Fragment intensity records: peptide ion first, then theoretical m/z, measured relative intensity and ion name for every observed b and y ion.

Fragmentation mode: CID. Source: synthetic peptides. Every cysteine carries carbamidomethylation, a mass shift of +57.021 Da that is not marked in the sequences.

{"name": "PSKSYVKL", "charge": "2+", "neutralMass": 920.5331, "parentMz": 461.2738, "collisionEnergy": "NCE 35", "moz": [185.092, 260.197, 313.187, 331.679, 359.265, 369.231, 395.727, 400.219, 412.747, 522.329, 563.282, 609.361, 662.351, 737.456, 790.446, 824.488], "rel": [5, 11, 9, 2, 4, 5, 100, 3, 11, 3, 3, 15, 41, 13, 6, 10], "ann": ["b2", "y2", "b3", "b6^2", "y3", "y6^2", "b7^2", "b4", "y7^2", "y4", "b5", "y5", "b6", "y6", "b7", "y7"]}

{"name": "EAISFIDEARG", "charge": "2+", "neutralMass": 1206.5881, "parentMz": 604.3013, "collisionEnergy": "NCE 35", "moz": [201.087, 232.140, 303.178, 314.171, 330.669, 401.203, 404.203, 432.220, 447.719, 504.261, 539.780, 547.247, 548.271, 566.785, 660.331, 661.356, 776.383, 807.400, 894.432, 905.425, 976.462, 1007.516], "rel": [12, 11, 16, 11, 1, 5, 3, 20, 11, 30, 1, 99, 36, 42, 100, 34, 5, 46, 78, 3, 4, 12], "ann": ["b2", "y2", "y3", "b3", "y6^2", "b4", "y7^2", "y4", "y8^2", "y9^2", "y10^2", "y5", "b5", "b10^2", "y6", "b6", "b7", "y7", "y8", "b8", "b9", "y9"]}

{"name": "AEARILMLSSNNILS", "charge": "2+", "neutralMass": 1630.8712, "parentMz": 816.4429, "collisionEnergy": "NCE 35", "moz": [428.225, 541.309, 593.816, 647.336, 650.838, 654.393, 680.884, 707.380, 716.403, 734.368, 763.922, 780.924, 785.434, 847.452, 898.518, 978.492, 985.550, 1072.582, 1091.577, 1186.625, 1300.668, 1413.752], "rel": [2, 3, 1, 5, 20, 17, 1, 100, 4, 17, 62, 1, 14, 7, 43, 10, 16, 3, 2, 3, 3, 6], "ann": ["b4", "b5", "b11^2", "y6", "b12^2", "b6", "y12^2", "b13^2", "y13^2", "y7", "b14^2", "y14^2", "b7", "y8", "b8", "y9", "b9", "b10", "y10", "b11", "b12", "b13"]}

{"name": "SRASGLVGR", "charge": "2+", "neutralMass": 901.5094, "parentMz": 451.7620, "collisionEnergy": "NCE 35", "moz": [175.119, 201.608, 232.140, 244.140, 315.178, 331.209, 402.210, 408.246, 444.293, 459.231, 501.314, 572.315, 588.346, 659.383, 671.383, 728.405], "rel": [22, 1, 11, 20, 5, 20, 5, 7, 8, 3, 26, 34, 49, 100, 47, 31], "ann": ["y1", "b4^2", "y2", "b2", "b3", "y3", "b4", "y8^2", "y4", "b5", "y5", "b6", "y6", "y7", "b7", "b8"]}

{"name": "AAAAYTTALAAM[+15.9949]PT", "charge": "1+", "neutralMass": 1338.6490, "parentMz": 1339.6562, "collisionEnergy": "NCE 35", "moz": [619.312, 690.349, 721.352, 834.436, 905.473, 976.510, 1123.545, 1126.545, 1197.582, 1220.598], "rel": [2, 2, 2, 9, 13, 26, 100, 1, 3, 11], "ann": ["y6", "y7", "b8", "b9", "b10", "b11", "b12", "y11", "y12", "b13"]}

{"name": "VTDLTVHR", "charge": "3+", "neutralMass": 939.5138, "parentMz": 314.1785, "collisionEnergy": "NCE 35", "moz": [156.593, 175.119, 201.123, 256.651, 370.706, 383.708, 411.246, 421.230, 512.294, 530.282], "rel": [2, 9, 24, 2, 100, 2, 4, 6, 5, 2], "ann": ["y2^2", "y1", "b2", "y4^2", "y6^2", "b7^2", "y3", "y7^2", "y4", "b5"]}

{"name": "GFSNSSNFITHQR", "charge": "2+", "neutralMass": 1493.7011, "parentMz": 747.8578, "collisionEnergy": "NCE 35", "moz": [292.129, 303.178, 401.222, 406.172, 440.236, 458.243, 493.204, 501.759, 541.284, 545.275, 580.236, 596.773, 602.297, 645.813, 654.368, 694.279, 719.347, 801.437, 841.348, 915.480, 954.432, 1002.512, 1055.479, 1089.544, 1192.538, 1203.587, 1290.619, 1320.597], "rel": [2, 19, 1, 2, 45, 6, 6, 2, 100, 13, 2, 2, 16, 54, 46, 7, 17, 27, 5, 23, 11, 30, 7, 18, 16, 5, 5, 11], "ann": ["b3", "y2", "y6^2", "b4", "y3", "y7^2", "b5", "y8^2", "y4", "y9^2", "b6", "b11^2", "y10^2", "y11^2", "y5", "b7", "y12^2", "y6", "b8", "y7", "b9", "y8", "b10", "y9", "b11", "y10", "y11", "b12"]}

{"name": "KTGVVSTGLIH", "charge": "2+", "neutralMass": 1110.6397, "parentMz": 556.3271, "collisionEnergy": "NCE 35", "moz": [156.077, 230.150, 243.158, 269.161, 382.245, 386.240, 413.245, 422.250, 439.266, 441.756, 478.792, 485.308, 492.280, 540.314, 572.340, 627.346, 673.388, 726.414, 730.409, 825.483, 843.493, 882.504, 956.578, 983.552], "rel": [2, 5, 2, 10, 3, 9, 1, 2, 9, 2, 3, 17, 2, 14, 5, 25, 4, 42, 9, 5, 19, 29, 100, 54], "ann": ["y1", "b2", "b5^2", "y2", "y3", "b4", "y8^2", "b9^2", "y4", "y9^2", "b10^2", "b5", "y10^2", "y5", "b6", "y6", "b7", "y7", "b8", "y8", "b9", "y9", "b10", "y10"]}